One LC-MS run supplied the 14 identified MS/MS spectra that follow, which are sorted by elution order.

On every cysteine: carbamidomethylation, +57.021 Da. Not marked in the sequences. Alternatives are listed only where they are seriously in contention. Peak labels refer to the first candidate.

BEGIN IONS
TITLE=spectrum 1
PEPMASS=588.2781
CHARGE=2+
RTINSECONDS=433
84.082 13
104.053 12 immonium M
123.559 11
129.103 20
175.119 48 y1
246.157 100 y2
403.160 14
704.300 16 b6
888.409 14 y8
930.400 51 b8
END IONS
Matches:
* MREESAPEAR, probability 0.90
Chemical formula: C46H78N16O18S | Share of listed intensity explained: 81% | Source protein: Ribosomal-protein-alanine acetyltransferase (rimI, Q1D780) | Organism: Myxococcus xanthus

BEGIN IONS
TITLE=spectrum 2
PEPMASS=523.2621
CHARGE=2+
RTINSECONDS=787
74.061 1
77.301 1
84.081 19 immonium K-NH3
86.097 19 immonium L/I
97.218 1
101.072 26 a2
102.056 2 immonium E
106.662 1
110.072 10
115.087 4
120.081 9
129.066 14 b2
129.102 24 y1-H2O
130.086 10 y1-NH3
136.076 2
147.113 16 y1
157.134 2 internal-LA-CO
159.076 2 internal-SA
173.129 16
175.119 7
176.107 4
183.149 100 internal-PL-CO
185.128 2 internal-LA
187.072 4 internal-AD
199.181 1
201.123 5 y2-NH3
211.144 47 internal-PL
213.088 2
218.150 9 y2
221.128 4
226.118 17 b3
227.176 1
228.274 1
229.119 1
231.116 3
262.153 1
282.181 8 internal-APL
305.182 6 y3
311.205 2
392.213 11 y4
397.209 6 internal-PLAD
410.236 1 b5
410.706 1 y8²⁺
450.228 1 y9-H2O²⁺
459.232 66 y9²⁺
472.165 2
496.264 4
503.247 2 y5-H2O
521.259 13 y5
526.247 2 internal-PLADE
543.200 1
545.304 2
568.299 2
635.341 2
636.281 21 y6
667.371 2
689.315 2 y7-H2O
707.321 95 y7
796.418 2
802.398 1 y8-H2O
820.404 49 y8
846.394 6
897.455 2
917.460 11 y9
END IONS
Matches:
* GAPLADESSAK, probability 0.99
Chemical formula: C43H72N12O18 | Share of listed intensity explained: 86% | Source protein: Uncharacterized protein (MXAN_1493, Q1DC78) | Organism: Myxococcus xanthus

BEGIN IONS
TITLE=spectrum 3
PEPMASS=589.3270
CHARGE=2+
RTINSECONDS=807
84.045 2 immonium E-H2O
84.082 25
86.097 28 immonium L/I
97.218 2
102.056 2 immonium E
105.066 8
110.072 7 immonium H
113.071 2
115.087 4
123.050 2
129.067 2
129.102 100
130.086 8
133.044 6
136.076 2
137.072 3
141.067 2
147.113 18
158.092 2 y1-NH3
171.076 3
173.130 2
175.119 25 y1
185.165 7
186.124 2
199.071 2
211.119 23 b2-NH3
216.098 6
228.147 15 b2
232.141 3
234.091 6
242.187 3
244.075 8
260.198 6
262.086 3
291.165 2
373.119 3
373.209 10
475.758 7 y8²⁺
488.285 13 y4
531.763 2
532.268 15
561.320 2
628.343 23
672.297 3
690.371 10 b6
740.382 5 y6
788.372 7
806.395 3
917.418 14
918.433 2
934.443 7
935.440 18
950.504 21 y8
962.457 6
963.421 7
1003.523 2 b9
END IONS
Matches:
* ARPLHDALER, probability 0.90
Chemical formula: C50H84N18O15 | Share of listed intensity explained: 31% | Source protein: Alcohol dehydrogenase, iron-containing (MXAN_2881, Q1D8D1) | Organism: Myxococcus xanthus

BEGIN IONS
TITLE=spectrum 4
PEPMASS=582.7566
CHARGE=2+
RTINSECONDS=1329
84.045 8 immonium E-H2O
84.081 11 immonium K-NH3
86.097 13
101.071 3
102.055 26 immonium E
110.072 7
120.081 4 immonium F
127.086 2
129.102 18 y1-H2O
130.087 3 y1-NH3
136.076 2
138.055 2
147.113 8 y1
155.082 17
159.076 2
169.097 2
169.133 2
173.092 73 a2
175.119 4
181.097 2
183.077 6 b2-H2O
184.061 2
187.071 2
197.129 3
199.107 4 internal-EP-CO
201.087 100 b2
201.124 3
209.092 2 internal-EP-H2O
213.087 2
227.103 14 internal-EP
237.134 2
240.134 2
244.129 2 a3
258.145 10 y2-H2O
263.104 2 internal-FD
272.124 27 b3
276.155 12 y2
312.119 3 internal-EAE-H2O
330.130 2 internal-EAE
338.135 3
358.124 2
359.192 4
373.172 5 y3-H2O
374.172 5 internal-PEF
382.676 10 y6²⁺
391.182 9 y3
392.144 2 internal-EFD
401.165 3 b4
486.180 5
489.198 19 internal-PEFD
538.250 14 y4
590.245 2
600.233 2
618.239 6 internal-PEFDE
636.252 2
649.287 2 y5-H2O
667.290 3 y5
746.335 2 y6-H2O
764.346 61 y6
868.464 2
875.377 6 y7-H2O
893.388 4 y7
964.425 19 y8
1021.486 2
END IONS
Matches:
* AEAEPEFDEK, probability 0.99
Chemical formula: C50H73N11O21 | Share of listed intensity explained: 84% | Source protein: Arginine--tRNA ligase (argS, Q1D785) | Organism: Myxococcus xanthus

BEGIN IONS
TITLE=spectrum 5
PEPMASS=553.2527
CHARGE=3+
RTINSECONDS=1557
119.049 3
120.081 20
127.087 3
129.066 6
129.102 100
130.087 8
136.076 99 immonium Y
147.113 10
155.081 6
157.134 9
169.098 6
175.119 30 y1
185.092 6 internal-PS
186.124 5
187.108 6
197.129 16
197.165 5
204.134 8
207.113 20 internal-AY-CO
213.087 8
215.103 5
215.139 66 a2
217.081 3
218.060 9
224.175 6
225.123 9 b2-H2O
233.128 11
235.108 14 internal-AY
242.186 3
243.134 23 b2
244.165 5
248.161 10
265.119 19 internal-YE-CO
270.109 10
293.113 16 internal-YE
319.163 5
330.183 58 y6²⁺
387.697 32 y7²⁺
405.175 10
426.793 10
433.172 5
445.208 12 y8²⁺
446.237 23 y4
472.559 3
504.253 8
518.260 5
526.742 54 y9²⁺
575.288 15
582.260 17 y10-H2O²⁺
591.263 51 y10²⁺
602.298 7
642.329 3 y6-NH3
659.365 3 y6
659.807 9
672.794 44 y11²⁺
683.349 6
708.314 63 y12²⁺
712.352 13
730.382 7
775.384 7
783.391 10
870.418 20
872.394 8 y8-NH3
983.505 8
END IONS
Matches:
* ELAYEYDDGRPSSR, probability 0.99
Chemical formula: C70H104N20O27 | Share of listed intensity explained: 61% | Source protein: PH domain-containing protein (MXAN_6930, Q1CX30) | Organism: Myxococcus xanthus
Likely interfering peptide: KLPDGYLSAHANQSR, charge 3, m/z 552.95; its peaks: b2 at 242.186; y4 at 504.253; y5 at 575.288; y6 at 712.352; y7 at 783.391; y8 at 870.418; y9 at 983.505

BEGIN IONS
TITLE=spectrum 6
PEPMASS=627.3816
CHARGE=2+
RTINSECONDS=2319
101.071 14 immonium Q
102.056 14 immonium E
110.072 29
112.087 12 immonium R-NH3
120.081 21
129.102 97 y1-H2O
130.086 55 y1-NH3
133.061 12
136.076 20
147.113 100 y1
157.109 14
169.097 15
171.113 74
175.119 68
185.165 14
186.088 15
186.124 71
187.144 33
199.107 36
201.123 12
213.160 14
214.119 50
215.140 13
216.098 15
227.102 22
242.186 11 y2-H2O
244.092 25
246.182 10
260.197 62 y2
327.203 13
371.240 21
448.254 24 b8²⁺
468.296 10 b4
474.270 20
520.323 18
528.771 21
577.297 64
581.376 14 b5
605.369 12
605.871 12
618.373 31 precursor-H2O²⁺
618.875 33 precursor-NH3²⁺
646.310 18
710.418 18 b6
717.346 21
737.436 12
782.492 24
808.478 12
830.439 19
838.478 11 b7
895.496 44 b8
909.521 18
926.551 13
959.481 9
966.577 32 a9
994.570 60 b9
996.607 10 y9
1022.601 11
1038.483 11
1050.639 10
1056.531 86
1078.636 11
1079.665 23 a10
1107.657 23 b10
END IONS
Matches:
* RTPIIEQGVLK, probability 0.99
Chemical formula: C56H100N16O16 | Share of listed intensity explained: 40% | Source protein: PmbA/tldD protein (MXAN_2518, Q1D9D6) | Organism: Myxococcus xanthus

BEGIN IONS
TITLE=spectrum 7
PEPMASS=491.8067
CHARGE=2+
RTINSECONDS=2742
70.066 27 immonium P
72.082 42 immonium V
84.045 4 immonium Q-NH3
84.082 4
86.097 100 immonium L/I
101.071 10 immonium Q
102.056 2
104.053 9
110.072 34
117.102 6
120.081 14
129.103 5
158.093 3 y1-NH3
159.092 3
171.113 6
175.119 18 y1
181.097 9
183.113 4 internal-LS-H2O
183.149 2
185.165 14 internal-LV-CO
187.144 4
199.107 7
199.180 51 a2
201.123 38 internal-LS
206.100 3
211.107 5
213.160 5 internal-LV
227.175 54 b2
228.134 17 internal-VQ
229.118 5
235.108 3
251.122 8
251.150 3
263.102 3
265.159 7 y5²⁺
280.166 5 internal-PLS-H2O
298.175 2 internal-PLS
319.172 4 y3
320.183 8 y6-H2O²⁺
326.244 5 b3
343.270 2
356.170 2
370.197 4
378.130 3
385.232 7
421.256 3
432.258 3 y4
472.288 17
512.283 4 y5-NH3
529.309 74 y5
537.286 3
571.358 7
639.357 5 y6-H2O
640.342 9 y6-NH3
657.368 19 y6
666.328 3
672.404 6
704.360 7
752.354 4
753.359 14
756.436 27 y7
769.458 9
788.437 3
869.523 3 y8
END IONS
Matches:
* LLVQPLSGR, probability 0.99
Chemical formula: C44H79N13O12 | Share of listed intensity explained: 71% | Source protein: Zinc-finger domain-containing protein (MXAN_1511, Q1DC60) | Organism: Myxococcus xanthus

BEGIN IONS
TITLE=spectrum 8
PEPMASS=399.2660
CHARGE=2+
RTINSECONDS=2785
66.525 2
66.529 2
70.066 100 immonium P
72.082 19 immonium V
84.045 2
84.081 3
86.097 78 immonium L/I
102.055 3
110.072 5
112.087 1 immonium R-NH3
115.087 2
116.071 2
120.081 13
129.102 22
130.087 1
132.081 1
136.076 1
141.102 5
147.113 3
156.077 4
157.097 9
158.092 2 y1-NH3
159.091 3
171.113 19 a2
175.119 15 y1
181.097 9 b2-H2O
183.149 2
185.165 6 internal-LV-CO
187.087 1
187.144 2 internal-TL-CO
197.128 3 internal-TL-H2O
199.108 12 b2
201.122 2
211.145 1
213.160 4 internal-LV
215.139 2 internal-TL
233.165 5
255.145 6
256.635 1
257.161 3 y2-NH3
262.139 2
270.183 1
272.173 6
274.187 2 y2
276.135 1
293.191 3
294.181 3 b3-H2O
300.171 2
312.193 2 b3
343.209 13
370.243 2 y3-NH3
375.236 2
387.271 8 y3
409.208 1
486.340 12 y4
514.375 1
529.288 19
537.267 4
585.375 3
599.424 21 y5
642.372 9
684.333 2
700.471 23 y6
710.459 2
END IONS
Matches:
* PTLVLVR, probability 0.99
Chemical formula: C37H68N10O9 | Share of listed intensity explained: 67% | Source protein: 2,3-bisphosphoglycerate-dependent phosphoglycerate mutase (gpmA, Q1D101) | Organism: Myxococcus xanthus
Likely interfering peptide: GVLWAPR, charge 2, m/z 399.74; its peaks: b2 at 157.097; b3 at 270.183; y2 at 272.173; y3 at 343.209; y4 at 529.288; y5 at 642.372

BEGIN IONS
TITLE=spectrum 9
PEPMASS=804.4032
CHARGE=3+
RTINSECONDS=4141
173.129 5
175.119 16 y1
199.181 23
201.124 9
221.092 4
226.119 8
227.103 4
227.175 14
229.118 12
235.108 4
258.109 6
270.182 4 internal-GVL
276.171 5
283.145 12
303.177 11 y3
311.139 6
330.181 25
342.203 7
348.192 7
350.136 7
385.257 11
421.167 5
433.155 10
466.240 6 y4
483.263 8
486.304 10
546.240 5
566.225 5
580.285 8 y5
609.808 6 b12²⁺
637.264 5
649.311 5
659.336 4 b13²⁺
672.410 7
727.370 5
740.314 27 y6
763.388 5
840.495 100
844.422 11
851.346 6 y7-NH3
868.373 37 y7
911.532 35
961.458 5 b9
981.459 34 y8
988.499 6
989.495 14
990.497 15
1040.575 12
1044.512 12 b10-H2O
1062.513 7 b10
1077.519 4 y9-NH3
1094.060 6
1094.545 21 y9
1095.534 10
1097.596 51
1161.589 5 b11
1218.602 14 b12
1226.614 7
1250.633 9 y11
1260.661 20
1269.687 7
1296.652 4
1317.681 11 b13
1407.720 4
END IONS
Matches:
* KLPESEGGYTVGVLLQCNYGAR, probability 0.99
Chemical formula: C105H167N29O34S | Share of listed intensity explained: 32% | Source protein: P1 family peptidase (HNV28_24860, A0A7Y4MTD8) | Organism: Myxococcus xanthus

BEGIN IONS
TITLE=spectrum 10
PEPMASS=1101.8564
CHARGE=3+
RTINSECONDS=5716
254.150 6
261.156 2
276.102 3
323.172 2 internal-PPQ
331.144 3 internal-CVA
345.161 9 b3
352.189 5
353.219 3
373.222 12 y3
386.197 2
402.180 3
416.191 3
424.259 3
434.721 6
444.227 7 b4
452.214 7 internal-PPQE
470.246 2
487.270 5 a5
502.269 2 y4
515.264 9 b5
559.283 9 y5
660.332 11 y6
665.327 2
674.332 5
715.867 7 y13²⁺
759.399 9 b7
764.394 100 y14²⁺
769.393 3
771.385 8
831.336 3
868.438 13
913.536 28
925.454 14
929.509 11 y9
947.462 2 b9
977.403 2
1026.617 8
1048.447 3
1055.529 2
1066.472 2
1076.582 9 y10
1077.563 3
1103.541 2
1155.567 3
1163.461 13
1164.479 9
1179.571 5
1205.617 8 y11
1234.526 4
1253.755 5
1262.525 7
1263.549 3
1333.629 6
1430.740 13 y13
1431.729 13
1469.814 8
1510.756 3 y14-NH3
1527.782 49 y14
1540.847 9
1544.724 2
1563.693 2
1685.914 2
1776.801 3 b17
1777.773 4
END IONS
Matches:
* ALCVAPFGMEEGTQADVPPQEFGLVTGEPTR, probability 0.90
Chemical formula: C144H223N37O48S2 | Share of listed intensity explained: 55% | Source protein: Heat shock protein 70 family protein (MXAN_5322, Q1D1K1) | Organism: Myxococcus xanthus

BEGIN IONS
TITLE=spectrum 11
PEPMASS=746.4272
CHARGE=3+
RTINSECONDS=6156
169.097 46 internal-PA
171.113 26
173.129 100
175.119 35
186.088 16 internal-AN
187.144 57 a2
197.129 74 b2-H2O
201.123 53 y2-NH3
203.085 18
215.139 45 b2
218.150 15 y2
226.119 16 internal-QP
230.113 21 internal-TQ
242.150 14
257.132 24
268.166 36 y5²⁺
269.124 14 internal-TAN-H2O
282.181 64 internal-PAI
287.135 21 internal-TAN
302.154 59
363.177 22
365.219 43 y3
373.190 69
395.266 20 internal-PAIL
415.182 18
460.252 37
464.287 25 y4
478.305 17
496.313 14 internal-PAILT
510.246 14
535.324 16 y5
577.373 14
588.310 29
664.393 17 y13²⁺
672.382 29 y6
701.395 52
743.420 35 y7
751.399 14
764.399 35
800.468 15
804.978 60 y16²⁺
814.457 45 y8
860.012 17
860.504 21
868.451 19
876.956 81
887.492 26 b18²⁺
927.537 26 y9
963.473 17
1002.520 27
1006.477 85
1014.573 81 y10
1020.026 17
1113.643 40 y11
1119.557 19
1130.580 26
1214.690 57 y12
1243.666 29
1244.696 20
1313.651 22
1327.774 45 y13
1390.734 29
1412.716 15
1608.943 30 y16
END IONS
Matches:
* LTANTQPAILTVSLAAHAVFAK, probability 0.99
Chemical formula: C102H169N27O29 | Share of listed intensity explained: 51%
Likely interfering peptide: GLMAIPQHFLQDSVLQGLDR, charge 3, m/z 746.73; its peaks: b2 at 171.113; y1 at 175.119; b3 at 302.154; b4 at 373.190; y4 at 460.252; y5 at 588.310; y6 at 701.395; y7 at 800.468; y9 at 1002.520; y10 at 1130.580; y11 at 1243.666; y12 at 1390.734

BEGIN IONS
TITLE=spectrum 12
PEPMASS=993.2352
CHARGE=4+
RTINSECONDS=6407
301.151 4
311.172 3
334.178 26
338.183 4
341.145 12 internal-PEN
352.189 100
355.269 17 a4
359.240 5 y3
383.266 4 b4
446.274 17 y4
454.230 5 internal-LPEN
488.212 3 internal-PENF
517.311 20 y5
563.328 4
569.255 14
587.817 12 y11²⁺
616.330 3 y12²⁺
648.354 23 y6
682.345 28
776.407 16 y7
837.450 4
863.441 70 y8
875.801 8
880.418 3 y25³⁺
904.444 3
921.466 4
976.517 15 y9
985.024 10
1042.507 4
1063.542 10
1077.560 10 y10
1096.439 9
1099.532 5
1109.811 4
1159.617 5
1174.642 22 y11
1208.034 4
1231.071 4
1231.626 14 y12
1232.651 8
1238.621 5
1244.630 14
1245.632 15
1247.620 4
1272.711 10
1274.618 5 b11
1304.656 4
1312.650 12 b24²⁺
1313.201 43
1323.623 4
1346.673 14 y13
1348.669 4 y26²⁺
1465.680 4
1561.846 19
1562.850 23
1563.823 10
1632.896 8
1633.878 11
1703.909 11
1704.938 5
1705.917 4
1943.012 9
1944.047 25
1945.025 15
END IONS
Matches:
* LVGLPENFSWMGPEPERQDAAEGLDGPTLSQMASLAR, probability 0.90
Chemical formula: C172H269N47O57S2 | Share of listed intensity explained: 38% | Source protein: Hydrolase, carbon-nitrogen family (MXAN_2064, Q1DAN0) | Organism: Myxococcus xanthus

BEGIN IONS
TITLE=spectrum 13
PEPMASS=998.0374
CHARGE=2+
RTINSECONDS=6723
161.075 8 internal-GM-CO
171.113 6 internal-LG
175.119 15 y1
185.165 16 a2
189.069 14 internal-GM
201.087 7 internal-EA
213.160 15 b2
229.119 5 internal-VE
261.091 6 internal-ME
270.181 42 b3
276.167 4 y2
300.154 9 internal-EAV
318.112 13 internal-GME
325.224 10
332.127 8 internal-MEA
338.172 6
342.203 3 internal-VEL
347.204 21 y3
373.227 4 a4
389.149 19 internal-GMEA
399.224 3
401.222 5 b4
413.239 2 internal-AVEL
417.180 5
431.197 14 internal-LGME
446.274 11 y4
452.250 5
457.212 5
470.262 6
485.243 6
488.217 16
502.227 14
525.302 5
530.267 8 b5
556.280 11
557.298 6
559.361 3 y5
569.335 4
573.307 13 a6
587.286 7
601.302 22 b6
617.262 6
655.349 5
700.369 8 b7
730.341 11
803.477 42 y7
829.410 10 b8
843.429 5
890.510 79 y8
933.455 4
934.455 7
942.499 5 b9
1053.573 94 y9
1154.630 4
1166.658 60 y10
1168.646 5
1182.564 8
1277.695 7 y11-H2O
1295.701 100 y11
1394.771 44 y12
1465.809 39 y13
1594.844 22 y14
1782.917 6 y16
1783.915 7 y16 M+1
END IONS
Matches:
* VLGMEAVELYSPFLVATR, probability 0.99
Chemical formula: C92H147N21O26S | Share of listed intensity explained: 83% | Source protein: Adventurous gliding motility protein AgmK (agmK, Q1D2V1) | Organism: Myxococcus xanthus

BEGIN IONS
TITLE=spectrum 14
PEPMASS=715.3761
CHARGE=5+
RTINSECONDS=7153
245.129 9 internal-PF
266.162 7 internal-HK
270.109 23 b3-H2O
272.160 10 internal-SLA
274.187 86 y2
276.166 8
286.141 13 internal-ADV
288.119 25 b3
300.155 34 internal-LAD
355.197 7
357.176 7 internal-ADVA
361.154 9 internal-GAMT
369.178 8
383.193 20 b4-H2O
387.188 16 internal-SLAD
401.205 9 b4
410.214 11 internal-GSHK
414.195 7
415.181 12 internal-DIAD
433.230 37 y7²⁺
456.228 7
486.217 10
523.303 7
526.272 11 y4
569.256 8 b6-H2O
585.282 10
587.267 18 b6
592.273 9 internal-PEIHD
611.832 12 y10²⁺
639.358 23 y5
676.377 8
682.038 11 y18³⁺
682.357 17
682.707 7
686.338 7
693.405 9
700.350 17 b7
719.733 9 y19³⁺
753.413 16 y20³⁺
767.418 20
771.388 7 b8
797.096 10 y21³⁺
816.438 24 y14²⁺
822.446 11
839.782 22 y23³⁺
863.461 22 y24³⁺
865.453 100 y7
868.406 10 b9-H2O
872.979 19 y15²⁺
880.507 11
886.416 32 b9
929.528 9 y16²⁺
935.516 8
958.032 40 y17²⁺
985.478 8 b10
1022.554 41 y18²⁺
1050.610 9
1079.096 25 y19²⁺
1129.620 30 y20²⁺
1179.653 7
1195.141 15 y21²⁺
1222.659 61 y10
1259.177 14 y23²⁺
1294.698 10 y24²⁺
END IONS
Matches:
* AESLADIADVAGAMTLEGLLGSHKPFIPEIHDVR, probability 0.99
Chemical formula: C158H254N42O50S | Share of listed intensity explained: 84% | Source protein: Histidine ammonia-lyase (hutH, Q1D6R1) | Organism: Myxococcus xanthus

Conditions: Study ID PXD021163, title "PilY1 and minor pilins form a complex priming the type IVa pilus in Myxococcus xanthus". The sample was obtained from Myxococcus xanthus DK 1622. Conditions of this sample: strain: DK1622 derivative. Protein digestion was performed with trypsin. The mass spectrometer used for acquisition was Q Exactive.